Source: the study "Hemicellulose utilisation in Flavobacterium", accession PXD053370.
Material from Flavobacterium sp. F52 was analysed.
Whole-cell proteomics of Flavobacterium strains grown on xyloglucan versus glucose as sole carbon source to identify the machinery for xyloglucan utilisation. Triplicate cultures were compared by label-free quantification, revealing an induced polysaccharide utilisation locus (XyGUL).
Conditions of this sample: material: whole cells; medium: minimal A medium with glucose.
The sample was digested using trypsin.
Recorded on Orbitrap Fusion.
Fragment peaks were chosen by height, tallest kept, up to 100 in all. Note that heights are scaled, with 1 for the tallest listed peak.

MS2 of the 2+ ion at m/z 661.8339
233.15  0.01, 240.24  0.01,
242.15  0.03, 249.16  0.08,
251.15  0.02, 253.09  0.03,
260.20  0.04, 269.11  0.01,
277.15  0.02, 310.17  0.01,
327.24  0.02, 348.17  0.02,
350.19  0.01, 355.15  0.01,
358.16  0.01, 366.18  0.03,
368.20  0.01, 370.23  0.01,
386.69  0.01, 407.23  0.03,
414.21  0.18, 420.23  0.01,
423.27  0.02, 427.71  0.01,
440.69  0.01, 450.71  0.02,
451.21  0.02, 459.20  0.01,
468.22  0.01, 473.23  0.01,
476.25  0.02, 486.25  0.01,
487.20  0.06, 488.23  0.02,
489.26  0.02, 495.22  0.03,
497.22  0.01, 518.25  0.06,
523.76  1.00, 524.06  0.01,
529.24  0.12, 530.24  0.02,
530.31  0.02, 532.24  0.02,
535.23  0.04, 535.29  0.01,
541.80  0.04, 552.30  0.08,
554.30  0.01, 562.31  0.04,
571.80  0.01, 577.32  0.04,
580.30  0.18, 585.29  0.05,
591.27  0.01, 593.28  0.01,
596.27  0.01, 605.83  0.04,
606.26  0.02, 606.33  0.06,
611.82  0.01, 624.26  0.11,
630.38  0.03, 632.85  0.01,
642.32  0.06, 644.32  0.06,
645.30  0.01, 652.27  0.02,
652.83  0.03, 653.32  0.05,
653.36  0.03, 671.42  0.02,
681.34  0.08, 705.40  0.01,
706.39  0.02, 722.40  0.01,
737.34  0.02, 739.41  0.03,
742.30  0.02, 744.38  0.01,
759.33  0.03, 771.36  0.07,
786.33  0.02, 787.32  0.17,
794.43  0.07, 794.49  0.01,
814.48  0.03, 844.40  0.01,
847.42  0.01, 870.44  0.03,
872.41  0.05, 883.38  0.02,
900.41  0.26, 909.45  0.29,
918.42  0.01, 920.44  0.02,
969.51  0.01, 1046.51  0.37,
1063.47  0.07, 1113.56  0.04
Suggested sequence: YIHDLEEYIK
Estimated confidence: 99%
Mods: none
Monoisotopic mass: 1321.6554 Da
Intensity explained: 66%
Backbone bonds with an ion: 8 of 9
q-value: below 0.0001
Order not shown by the fragments: I9-K10
Assigned peaks:
y8^2: 523.76
y8: 1046.51
y7: 909.45
b7: 900.41
y9^2: 580.30
b3: 414.21
b4: 529.24
y5: 681.34
a2: 249.16
y4: 552.30
b8: 1063.47
y6: 794.43
b6: 771.36
b5: 642.32
internal DLEE: 487.20
a7: 872.41
p-NH3^2: 653.32
y2: 260.20
internal HDLE: 495.22
p-H2O^2: 652.83
internal IHD: 366.18
internal HD: 253.09
b2: 277.15
b7^2 iso1: 451.21
b7^2: 450.71
b8^2: 532.24
internal IH: 251.15
internal DLE: 358.16